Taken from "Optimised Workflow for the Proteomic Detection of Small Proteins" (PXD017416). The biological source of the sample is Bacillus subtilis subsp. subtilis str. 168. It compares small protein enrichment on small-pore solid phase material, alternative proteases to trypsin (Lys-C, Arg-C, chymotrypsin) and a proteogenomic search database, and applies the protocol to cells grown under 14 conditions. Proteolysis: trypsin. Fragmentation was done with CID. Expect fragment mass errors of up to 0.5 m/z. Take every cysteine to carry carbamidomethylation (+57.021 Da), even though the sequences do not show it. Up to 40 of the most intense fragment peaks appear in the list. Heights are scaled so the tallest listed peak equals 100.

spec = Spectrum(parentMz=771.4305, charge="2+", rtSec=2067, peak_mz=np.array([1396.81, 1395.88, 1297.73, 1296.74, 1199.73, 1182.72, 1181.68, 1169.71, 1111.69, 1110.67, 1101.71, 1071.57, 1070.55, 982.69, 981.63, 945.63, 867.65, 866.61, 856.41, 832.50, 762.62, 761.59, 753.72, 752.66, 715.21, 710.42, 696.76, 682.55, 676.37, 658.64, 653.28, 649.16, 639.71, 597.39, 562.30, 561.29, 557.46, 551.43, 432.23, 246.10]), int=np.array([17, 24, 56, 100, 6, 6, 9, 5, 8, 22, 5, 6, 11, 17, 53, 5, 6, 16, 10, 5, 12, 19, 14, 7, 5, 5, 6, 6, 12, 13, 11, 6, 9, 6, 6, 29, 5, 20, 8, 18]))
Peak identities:
246.10,y2
432.23,y4
561.29,y5
676.37,y6
832.50,y8
945.63,y9
1101.71,y10
551.43,y10(2+)
658.64,y12(2+)
715.21,y13(2+)
597.39,b5
710.42,b6
866.61,b8
981.63,b9
1110.67,b10
1181.68,b11
1296.74,b12
1395.88,b13
1199.73,y11-NH3
682.55,a6
562.30,y5 13C
867.65,b8 13C
982.69,b9 13C
1111.69,b10 13C
1182.72,b11 13C
1297.73,b12 13C
1396.81,b13 13C
Sequence: IIVDRLGVDEADVK
Est. probability: 0.99
Alternative assignments: none
Calculated monoisotopic mass: 1540.8461 Da
Mass error: +0.2 ppm
Matched intensity: 80%
Bond coverage: 11 of 13
Protein: Acyl carrier protein (acpA, P80643)
Location: 11-24
Species: Bacillus subtilis
Residues whose order the peaks leave open: V3-D4, G7-V8